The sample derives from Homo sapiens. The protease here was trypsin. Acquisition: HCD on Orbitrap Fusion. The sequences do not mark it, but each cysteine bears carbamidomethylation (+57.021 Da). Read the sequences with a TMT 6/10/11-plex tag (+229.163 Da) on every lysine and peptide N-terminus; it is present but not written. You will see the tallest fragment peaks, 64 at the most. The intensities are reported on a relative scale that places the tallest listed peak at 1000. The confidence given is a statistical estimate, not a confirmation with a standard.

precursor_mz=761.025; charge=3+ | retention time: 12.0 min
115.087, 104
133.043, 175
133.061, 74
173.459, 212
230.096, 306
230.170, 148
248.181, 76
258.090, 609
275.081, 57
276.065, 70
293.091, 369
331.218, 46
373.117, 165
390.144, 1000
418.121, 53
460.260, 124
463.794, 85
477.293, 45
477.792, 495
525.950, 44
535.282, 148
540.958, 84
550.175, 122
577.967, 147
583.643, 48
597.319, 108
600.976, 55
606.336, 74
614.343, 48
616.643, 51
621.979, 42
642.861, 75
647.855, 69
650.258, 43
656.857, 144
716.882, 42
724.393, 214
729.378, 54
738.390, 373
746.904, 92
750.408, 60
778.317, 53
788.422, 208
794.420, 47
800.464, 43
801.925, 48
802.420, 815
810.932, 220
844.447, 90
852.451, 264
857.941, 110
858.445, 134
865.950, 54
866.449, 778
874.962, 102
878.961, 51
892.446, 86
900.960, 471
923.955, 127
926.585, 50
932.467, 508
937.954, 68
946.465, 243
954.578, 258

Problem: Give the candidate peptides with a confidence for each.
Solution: TEHKPCTYQQCPCN
Probability: 99%

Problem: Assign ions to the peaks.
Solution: 133.043 = C(cam) immonium, 133.061 = y1, 230.096 = PC-CO internal, 230.170 = whole tag, 258.090 = PC internal, 275.081 = y2-H2O, 276.065 = y2-NH3, 293.091 = y2, 331.218 = b1, 373.117 = y3-NH3, 390.144 = y3, 418.121 = CPC internal, 460.260 = b2, 477.792 = b4++, 550.175 = y4, 597.319 = b3, 606.336 = b6++, 647.855 = b7-H2O++, 650.258 = PCTYQ internal, 656.857 = b7++, 729.378 = b8-H2O++, 738.390 = b8++, 778.317 = PCTYQQ internal, 802.420 = b9++, 857.941 = b10-NH3++, 858.445 = b10-NH3++ M+1, 866.449 = b10++, 926.585 = a4, 937.954 = b11-NH3++, 946.465 = b11++, 954.578 = b4

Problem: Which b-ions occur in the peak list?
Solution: b1, b2, b3, b4, b6, b7, b8, b9, b10 and b11.

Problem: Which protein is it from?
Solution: Protein MENT (MENT, Q9BUN1), residues 243 to 256.

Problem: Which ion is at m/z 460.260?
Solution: Peak at m/z 460.260, assigned b2: the first 2 residues (TE), charge 1+.

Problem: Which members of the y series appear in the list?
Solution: y1, y2, y3 and y4.